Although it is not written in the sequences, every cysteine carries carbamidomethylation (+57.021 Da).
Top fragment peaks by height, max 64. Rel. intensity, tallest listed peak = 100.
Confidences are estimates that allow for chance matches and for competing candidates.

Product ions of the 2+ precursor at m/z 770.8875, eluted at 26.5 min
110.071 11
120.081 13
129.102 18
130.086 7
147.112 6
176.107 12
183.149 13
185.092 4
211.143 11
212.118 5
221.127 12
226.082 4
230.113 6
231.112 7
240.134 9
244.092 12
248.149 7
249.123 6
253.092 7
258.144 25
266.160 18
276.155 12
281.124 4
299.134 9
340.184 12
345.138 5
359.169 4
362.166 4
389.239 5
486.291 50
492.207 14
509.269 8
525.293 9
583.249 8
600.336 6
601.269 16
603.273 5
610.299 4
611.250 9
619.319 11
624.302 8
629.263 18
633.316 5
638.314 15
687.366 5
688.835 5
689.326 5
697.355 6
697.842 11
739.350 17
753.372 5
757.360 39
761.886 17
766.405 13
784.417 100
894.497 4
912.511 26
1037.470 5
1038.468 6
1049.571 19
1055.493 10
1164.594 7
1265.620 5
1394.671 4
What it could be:
* FTQDHKPSNPLEK - 99%
PTMs: none
Theoretical neutral mass: 1539.7682 Da
Error: -5.0 ppm
Intensity explained: 89%
From protein: Protein phosphatase 1A (PPM1A, P35813)
Organism: Homo sapiens
Neutral mass: 1539.760 Da
Order not shown by the fragments: none
What each peak is: 784.417 is y7+, 486.291 is y4+, 757.360 is b6+, 912.511 is y8+, 258.144 is y2-H2O+, 1049.571 is y9+, 266.160 is int(HK), 629.263 is b5+, 129.102 is y1-H2O+, 739.350 is b6-H2O+, 761.886 is parent-H2O++, 601.269 is a5+, 638.314 is y11-NH3++, 492.207 is b4+, 183.149 is int(PL-CO), 766.405 is y7-H2O+, 120.081 is immonium F, 276.155 is y2+, 340.184 is int(PLE), 221.127 is a2+, 244.092 is int(QD), 211.143 is int(PL), 697.842 is b12++, 110.071 is immonium H, 1055.493 is b9+, 299.134 is int(PSN), 525.293 is y9++, 611.250 is b5-H2O+, 509.269 is int(PSNPL), 253.092 is int(DH), 130.086 is y1-NH3+, 1164.594 is y10+, 231.112 is b2-H2O+, 249.123 is b2+, 697.355 is y12++, 600.336 is y5+, 147.112 is y1+, 1038.468 is b9-NH3+, 230.113 is int(TQ), 1265.620 is b11+, 688.835 is b12-H2O++, 345.138 is int(TQD), 689.326 is b12-NH3++, 687.366 is y6+, 633.316 is b11++, 389.239 is y3+, 1037.470 is b9-H2O+, 359.169 is b3-H2O+, 281.124 is int(PSN-H2O), 894.497 is y8-H2O+, 1394.671 is b12+, 185.092 is int(PS)

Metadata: The sample analysed here came from Homo sapiens. Acquired with HCD fragmentation.